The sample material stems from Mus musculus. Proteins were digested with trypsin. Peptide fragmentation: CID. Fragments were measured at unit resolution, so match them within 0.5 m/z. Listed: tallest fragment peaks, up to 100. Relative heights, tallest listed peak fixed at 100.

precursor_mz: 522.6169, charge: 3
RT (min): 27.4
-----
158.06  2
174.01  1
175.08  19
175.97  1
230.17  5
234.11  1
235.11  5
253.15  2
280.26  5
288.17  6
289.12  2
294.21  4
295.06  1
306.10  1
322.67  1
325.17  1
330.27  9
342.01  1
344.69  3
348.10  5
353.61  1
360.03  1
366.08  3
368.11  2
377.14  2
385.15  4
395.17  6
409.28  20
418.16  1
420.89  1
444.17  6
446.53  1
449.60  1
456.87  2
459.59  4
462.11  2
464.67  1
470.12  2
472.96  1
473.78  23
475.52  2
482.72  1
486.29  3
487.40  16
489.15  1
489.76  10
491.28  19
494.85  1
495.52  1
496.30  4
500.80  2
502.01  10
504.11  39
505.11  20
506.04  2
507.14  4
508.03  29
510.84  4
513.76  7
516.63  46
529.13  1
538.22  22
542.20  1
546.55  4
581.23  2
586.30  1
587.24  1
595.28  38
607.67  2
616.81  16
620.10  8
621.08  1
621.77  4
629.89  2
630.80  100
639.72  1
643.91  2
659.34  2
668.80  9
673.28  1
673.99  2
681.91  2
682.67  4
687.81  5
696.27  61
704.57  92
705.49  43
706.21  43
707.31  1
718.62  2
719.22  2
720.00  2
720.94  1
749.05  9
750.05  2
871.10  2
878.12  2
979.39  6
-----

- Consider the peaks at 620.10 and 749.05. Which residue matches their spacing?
  Delta = 128.95; match: glutamate (E) (residue mass 129.04).

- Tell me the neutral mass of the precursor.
  By the relation M = (m/z − 1.00728) × 3, M is 1564.829 Da.

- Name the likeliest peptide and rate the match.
  (tmt)-K(tmt)TEEENAMR (confidence 99%)

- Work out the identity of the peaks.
  * 158.06 = y1-NH3
* 175.08 = y1
* 294.21 = b1++
* 344.69 = b2++
* 377.14 = y3
* 409.28 = b3++
* 473.78 = b4++
* 491.28 = y4
* 516.63 = prec-H2O+++
* 538.22 = b5++
* 595.28 = b6++
* 620.10 = y5
* 621.08 = y5 M+1
* 630.80 = b7++
* 696.27 = b8++
* 749.05 = y6
* 750.05 = y6 M+1
* 979.39 = y8

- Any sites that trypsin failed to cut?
  1, on the C-terminal side of K1.

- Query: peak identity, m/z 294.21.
  Assignment for m/z 294.21: b1++, i.e. the first residue (K), charge 2+.

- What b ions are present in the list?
  b1, b2, b3, b4, b5, b6, b7 and b8.

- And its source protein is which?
  Microtubule-associated protein 9 (Map9, Q3TRR0), residues 499 to 507.